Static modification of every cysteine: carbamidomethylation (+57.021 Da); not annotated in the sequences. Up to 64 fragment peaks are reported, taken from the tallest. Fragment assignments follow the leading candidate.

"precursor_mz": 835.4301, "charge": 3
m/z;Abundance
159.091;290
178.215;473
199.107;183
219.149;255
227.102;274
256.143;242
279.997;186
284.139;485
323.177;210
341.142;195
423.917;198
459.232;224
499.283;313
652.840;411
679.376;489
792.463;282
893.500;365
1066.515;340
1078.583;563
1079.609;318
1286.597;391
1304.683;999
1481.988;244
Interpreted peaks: y11 = 1304.683, y9 = 1078.583, y5 = 679.376, internal-PW = 284.139, y11^2 = 652.840, y7 = 893.500, y4-17 = 499.283, W immonium = 159.091, y6 = 792.463, internal-EP = 227.102, a2 = 219.149, internal-PW-28 = 256.143, internal-PEN = 341.142, internal-EP-28 = 199.107
Proposed peptide: FVSQIAAAEPWPENATLYQQLK
Reliability: possible
Measured neutral mass: 2503.268 Da

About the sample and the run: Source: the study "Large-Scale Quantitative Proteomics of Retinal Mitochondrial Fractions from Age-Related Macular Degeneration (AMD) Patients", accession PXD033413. Sample species: Homo sapiens. Recorded for this sample: material: retinal pigment epithelium, organelle-enriched fraction; clinical group: no AMD (Minnesota Grading System stage 1). The digestion used trypsin. Mass spectrometer used: Orbitrap Fusion Lumos.